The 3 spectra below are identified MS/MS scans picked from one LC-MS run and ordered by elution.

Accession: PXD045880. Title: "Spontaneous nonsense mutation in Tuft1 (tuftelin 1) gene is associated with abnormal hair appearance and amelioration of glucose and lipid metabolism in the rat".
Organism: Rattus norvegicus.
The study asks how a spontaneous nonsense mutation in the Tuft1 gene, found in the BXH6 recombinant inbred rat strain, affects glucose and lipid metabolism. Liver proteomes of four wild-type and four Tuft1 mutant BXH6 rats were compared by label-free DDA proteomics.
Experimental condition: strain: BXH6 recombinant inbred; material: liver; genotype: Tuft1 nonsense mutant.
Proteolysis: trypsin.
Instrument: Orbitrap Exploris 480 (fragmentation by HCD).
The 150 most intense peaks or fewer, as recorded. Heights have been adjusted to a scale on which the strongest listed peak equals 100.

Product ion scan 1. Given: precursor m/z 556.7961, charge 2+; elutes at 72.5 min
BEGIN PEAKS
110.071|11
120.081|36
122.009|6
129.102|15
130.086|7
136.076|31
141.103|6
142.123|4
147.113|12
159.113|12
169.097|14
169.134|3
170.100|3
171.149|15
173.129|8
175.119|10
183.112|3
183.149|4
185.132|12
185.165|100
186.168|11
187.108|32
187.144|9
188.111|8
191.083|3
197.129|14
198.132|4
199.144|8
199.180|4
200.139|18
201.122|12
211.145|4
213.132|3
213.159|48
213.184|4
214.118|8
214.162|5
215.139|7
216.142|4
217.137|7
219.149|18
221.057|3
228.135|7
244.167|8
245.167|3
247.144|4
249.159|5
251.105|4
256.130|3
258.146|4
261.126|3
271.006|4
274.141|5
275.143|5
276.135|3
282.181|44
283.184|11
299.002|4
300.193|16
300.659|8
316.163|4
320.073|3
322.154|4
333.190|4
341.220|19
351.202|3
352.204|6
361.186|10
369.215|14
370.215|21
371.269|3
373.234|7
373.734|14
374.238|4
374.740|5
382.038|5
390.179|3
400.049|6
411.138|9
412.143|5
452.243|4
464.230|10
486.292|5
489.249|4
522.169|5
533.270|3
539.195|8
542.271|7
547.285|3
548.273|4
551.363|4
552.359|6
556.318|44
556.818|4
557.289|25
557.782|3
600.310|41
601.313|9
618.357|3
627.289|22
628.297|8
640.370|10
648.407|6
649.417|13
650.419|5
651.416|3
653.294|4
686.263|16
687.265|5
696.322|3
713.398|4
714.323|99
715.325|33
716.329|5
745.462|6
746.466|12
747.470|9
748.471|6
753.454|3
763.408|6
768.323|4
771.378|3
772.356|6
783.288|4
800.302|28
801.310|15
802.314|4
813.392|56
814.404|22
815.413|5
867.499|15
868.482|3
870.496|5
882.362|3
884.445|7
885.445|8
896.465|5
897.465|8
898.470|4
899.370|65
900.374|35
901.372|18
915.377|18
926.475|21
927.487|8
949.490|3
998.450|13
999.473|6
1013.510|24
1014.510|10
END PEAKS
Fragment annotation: 714.323 [y6]; 813.392 [y7]; 282.181 [b3-H2O]; 715.325 [y6 iso1]; 187.108 [b2]; 136.076 [imm. Y]; 1013.510 [y9]; 627.289 [y5]; 926.475 [y8]; 300.193 [b3]; 169.097 [b2-H2O]; 159.113 [a2]; 283.184 [b3-H2O iso1]; 464.230 [y4]; 175.119 [y1]; 1014.510 [y9 iso1]; 188.111 [b2 iso1]; 628.297 [y5 iso1]; 716.329 [y6 iso2]; 486.292 [b5]; 316.163 [y3-NH3]; 548.273 [parent-NH3++]; 333.190 [y3]; 170.100 [b2-H2O iso1]; 696.322 [y6-H2O]
First choice: VSLVSYMTGR (secure)
Probable co-eluting peptide: LVVNFQC[Methylthio]DK (2+), giving 147.113 [y1]; 213.159 [b2]; 411.138 [y3]; 539.195 [y4]; 686.263 [y5]; 800.302 [y6]; 899.370 [y7]; 998.450 [y8]

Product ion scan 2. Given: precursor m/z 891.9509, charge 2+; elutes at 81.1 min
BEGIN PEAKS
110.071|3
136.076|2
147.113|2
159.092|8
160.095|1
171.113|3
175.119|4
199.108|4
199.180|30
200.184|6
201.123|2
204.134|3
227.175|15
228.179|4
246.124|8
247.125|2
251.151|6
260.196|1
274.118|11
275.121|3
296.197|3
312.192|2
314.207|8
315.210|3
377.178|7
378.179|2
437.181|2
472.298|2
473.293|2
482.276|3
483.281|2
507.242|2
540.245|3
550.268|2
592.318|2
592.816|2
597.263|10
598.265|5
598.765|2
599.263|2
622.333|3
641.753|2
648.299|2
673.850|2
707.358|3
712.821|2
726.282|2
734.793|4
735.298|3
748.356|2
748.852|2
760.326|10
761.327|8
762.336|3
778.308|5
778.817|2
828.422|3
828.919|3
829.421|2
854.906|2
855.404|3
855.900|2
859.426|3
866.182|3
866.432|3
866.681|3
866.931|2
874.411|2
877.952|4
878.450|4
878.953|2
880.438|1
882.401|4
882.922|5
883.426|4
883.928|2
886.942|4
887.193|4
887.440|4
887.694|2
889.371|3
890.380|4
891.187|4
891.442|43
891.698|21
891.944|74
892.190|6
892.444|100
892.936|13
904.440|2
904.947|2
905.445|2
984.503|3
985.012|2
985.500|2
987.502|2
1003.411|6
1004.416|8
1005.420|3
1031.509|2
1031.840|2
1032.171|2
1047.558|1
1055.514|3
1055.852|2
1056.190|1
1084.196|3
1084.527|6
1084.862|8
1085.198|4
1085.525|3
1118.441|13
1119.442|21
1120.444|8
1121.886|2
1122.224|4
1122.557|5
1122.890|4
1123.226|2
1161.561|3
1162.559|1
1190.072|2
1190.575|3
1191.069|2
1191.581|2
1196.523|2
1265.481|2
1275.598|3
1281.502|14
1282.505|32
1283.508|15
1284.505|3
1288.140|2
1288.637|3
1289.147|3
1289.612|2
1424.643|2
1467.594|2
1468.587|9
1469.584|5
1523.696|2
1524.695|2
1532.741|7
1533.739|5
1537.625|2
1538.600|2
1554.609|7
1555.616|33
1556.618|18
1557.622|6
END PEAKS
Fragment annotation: 892.444 [parent++ iso1]; 891.944 [parent++]; 1532.741 [y14]; 251.151 [b2]; 1533.739 [y14 iso1]; 1161.561 [y10]; 110.071 [imm. H]; 1275.598 [y11]; 622.333 [b6]; 147.113 [y1]; 648.299 [b12++]; 712.821 [b13++]; 1424.643 [b13]; 1523.696 [b14]; 1524.695 [b14 iso1]; 1196.523 [b11]; 260.196 [y2]; 1162.559 [y10 iso1]
First choice: HIGSINPNC[Methylthio]DVVEVIK (probable)

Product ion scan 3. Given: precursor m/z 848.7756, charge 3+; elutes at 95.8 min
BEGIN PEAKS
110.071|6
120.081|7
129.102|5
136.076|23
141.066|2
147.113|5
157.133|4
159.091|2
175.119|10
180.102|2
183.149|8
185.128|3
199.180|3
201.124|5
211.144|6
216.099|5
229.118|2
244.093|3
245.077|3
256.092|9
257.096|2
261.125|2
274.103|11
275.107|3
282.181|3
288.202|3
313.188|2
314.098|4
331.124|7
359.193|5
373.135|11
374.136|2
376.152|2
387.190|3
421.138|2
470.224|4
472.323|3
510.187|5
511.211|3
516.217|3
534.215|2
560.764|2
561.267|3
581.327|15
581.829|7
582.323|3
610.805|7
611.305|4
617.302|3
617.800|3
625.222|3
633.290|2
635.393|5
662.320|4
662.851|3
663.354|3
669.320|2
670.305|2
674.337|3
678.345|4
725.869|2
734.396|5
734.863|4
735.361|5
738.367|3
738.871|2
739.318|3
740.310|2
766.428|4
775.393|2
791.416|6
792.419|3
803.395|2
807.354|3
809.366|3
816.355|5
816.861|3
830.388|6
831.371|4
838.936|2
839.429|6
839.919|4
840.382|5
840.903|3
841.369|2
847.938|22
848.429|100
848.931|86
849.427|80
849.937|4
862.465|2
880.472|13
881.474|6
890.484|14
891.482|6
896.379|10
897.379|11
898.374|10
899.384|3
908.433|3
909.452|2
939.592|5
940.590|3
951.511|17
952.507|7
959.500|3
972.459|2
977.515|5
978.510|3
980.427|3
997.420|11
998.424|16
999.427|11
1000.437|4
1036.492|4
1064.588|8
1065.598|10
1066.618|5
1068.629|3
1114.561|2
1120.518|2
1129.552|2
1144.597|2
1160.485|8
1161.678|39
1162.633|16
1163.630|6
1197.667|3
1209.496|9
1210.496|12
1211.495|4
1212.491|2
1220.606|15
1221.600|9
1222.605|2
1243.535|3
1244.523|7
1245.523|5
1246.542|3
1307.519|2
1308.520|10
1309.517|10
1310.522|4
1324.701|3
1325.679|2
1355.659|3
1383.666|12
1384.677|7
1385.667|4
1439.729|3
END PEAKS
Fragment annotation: 136.076 [imm. Y]; 951.511 [y8]; 1220.606 [b13]; 581.327 [y10++]; 890.484 [b10]; 880.472 [y7]; 1383.666 [b14]; 175.119 [y1]; 1065.598 [y9 iso1]; 1221.600 [b13 iso1]; 1064.588 [y9]; 581.829 [y10++ iso1]; 1384.677 [b14 iso1]; 331.124 [SQD internal]; 952.507 [y8 iso1]; 610.805 [b13++]; 791.416 [b9]; 110.071 [imm. H]; 891.482 [b10 iso1]; 881.474 [y7 iso1]; 635.393 [y5]; 359.193 [b8-NH3++]; 977.515 [b11]; 734.396 [b8]; 611.305 [b13++ iso1]; 157.133 [a2]; 766.428 [y6]; 1324.701 [y11]; 288.202 [y2]; 959.500 [b11-H2O]; 185.128 [b2]; 1439.729 [y12]; 663.354 [b7]; 978.510 [b11 iso1]; 472.323 [y4]; 792.419 [b9 iso1]; 662.851 [y11++]; 282.181 [PLA internal]; 775.393 [y13-H2O++]; 376.152 [DYP internal]; 1222.605 [b13 iso2]; 1144.597 [y10-NH3]; 313.188 [b3]
First choice: AIQVHGGAGVSQDYPLANMYAIIR (secure)
Probable co-eluting peptide: GTDIM[Oxidation]YTGTLDC[Methylthio]WR (2+), giving 274.103 [b3]; 387.190 [b4]; 625.222 [y4]; 896.379 [y7]; 997.420 [y8]; 1160.485 [y9]; 1307.519 [y10]